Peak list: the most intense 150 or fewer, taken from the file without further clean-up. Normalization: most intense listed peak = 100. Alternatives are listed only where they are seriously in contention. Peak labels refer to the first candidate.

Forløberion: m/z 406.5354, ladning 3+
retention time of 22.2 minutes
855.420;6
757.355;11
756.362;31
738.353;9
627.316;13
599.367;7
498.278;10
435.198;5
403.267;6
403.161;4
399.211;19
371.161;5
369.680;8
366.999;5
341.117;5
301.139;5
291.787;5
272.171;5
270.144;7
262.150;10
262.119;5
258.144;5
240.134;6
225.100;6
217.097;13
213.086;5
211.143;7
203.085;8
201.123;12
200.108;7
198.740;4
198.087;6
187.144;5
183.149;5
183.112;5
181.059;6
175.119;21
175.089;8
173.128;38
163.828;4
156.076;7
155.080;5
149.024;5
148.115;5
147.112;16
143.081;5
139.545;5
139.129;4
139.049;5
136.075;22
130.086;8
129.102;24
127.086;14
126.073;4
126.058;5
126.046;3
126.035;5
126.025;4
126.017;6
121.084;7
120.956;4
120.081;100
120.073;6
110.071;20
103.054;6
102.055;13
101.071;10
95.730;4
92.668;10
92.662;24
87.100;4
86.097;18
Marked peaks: y1 +R 175.119; y2 +S 262.150; y3 +H 399.211; y3^2 200.108; y4 +V 498.278; y5 +E 627.316; y6 +E 756.362; y7 +V 855.420; b2 +FN 262.119; y6-18 738.353; y6-18^2 369.680; immonium E 102.055; immonium H 110.071; immonium F 120.081; immonium F M+1 121.084
Match: FNTVEEVHSR
Reliability: 99%
Other contenders: n/a
PTMs: none
Monoisotopic mass: 1216.5836 Da
Precursor error: +0.6 ppm
Bonds covered: 8 of 9
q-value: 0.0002
From protein: Leukocyte elastase inhibitor (SERPINB1, P30740)
Protein positions: 60-69
Species: Homo sapiens
Measured neutral mass: 1216.584 Da
Termini: one end was not made by the enzyme

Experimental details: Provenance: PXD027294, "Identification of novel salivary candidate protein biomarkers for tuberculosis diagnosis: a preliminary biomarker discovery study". The biological material was derived from Homo sapiens. Conditions of this sample: material: saliva. The protease used was trypsin. Acquired on Q Exactive with HCD.